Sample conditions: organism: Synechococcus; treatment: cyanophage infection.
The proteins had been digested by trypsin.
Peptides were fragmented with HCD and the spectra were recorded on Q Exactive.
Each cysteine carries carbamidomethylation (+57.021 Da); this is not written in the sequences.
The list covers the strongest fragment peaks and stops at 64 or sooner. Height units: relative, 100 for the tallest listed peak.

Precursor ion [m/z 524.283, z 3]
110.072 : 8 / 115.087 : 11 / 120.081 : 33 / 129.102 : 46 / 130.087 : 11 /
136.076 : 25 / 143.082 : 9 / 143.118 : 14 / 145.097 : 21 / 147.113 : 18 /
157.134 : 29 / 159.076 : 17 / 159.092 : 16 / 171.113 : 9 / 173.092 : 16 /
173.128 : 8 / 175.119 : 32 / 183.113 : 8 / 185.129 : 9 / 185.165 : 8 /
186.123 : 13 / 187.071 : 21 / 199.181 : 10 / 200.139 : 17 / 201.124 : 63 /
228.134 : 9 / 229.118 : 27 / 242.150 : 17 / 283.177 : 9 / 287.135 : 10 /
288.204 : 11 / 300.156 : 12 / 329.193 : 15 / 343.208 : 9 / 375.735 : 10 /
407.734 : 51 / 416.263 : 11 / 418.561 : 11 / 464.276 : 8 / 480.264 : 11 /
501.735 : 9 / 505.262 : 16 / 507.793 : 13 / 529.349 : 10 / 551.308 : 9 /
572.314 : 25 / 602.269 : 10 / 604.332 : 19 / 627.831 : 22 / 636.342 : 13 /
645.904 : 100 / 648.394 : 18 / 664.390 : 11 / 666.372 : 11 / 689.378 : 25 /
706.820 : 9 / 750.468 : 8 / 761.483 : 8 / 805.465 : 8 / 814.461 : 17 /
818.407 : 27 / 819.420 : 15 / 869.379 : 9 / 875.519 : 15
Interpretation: DALQESLPM[+15.9949]LKPGR [99%]
Explained intensity: 24% | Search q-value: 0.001 | Measured neutral mass: 1569.827 Da
Peak identities:
407.734  y7++
175.119  y1
572.314  y10++
627.831  y11-NH3++
187.071  b2
814.461  y7
159.076  a2
329.193  y3
636.342  y11++
507.793  y9++
300.156  b3
375.735  y7-CH4SO++
283.177  int. KPG
750.468  y7-CH4SO
464.276  y8++